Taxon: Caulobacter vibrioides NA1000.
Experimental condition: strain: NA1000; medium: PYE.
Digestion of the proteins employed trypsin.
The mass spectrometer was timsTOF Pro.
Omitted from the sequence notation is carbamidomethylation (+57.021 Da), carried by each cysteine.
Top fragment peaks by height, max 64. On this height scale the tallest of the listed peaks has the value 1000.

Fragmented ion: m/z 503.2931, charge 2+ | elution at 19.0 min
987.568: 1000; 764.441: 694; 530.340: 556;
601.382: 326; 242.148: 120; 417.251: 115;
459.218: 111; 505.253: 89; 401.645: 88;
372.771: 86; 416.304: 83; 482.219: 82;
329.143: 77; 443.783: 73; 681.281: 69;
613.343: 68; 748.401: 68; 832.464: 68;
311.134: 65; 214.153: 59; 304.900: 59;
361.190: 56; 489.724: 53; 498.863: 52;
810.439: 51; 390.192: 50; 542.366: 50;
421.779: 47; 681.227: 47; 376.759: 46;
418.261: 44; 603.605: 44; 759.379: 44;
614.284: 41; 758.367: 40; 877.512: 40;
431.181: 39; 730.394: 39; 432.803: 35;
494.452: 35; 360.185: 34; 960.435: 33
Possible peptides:
- QLYAINKR [0.99]
Theoretical neutral mass: 1004.5767 Da
Precursor mass error: -5.0 ppm
Explained intensity: 41%
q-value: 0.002
From protein: RNA polymerase sigma factor RpoD (rpoD, P52324)
Stretches of unproven order: N6-R8
Peak labels: [(214.153, "a2"), (242.148, "b2"), (417.251, "y3"), (459.218, "b4-NH3"), (530.340, "y4"), (601.382, "y5"), (764.441, "y6"), (877.512, "y7")]